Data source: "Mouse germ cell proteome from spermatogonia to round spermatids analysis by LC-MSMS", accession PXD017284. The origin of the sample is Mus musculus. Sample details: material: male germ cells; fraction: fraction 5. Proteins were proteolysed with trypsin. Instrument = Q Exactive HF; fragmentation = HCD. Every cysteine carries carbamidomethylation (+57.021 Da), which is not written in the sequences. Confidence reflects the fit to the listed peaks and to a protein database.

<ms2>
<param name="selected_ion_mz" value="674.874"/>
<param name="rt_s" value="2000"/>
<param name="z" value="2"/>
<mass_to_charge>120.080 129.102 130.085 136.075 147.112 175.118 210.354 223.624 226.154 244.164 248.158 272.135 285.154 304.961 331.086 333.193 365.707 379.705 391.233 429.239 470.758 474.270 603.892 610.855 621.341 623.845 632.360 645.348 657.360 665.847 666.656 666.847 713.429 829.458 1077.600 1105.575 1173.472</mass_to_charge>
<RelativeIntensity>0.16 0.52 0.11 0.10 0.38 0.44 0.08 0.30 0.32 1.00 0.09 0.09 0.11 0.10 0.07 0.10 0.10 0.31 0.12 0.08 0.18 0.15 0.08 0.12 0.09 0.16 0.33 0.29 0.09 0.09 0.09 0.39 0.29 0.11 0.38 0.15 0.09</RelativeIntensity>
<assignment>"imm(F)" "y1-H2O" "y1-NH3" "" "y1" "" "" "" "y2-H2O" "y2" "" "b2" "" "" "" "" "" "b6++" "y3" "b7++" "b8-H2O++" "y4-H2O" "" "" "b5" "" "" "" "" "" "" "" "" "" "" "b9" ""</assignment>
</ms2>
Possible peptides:
* RDHVLHVTFPK | 0.99
Elemental formula: C62H97N19O15 | Calculated mass: 1347.7412 Da | Share of listed intensity explained: 48% | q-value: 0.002 | Protein match: Poly(A)-specific ribonuclease PARN (Parn, Q8VDG3) | Protein positions: 437-447 | Taxon: Mus musculus